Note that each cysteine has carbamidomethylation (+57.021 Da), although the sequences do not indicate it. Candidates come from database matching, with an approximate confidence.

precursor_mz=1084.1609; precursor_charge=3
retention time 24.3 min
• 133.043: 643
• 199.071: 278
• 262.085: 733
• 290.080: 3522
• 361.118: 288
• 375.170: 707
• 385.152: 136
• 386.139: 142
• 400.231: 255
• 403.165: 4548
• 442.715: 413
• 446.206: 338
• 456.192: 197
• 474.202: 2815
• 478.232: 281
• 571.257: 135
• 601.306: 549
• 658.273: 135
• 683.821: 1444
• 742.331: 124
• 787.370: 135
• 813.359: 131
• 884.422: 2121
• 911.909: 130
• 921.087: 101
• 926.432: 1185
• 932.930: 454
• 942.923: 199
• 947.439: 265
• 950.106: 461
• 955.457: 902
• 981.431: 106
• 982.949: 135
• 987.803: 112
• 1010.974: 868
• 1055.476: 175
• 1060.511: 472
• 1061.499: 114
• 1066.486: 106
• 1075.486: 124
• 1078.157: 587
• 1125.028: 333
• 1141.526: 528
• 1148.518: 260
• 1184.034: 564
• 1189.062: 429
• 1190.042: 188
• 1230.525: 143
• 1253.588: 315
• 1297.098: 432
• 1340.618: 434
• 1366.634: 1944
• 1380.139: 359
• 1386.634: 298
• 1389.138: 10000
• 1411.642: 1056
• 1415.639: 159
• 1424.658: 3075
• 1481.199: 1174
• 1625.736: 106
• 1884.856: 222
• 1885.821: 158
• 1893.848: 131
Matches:
1) CEIAPSSEQEVRPAASGDPQGEAPGEGGSPAGR (0.99)
Mass error: +0.5 ppm
Intensity explained: 90%
Bond coverage: 19 of 32
Observed mass: 3249.461 Da
Annotated peaks: 133.043 -> a1, 262.085 -> a2, 290.080 -> b2, 375.170 -> a3, 385.152 -> b3-H2O, 400.231 -> y4, 403.165 -> b3, 442.715 -> y10 2+, 446.206 -> a4, 456.192 -> b4-H2O, 474.202 -> b4, 478.232 -> y11 2+, 571.257 -> b5, 601.306 -> y7, 683.821 -> y15 2+, 787.370 -> y9, 813.359 -> y18 2+, 884.422 -> y10, 932.930 -> y21 2+, 942.923 -> b18 2+, 950.106 -> y30 3+, 955.457 -> y11, 987.803 -> y31 3+, 1010.974 -> y22 2+, 1055.476 -> b20 2+, 1060.511 -> y23 2+, 1066.486 -> y12-H2O, 1075.486 -> b21-NH3 2+, 1078.157 -> p-H2O 3+, 1125.028 -> y24 2+, 1141.526 -> y13, 1148.518 -> b22 2+, 1184.034 -> b23 2+, 1189.062 -> y25 2+, 1230.525 -> b11, 1253.588 -> y26 2+, 1297.098 -> y27 2+, 1340.618 -> y28 2+, 1366.634 -> y15, 1380.139 -> y29-H2O 2+, 1386.634 -> b12, 1389.138 -> y29 2+, 1424.658 -> y30 2+, 1481.199 -> y31 2+, 1625.736 -> p 2+, 1884.856 -> b18

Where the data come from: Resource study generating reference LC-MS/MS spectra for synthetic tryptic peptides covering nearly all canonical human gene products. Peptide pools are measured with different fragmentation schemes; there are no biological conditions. Sample details: run type: standard. The method of fragmentation was HCD. The peptides are synthetic standards.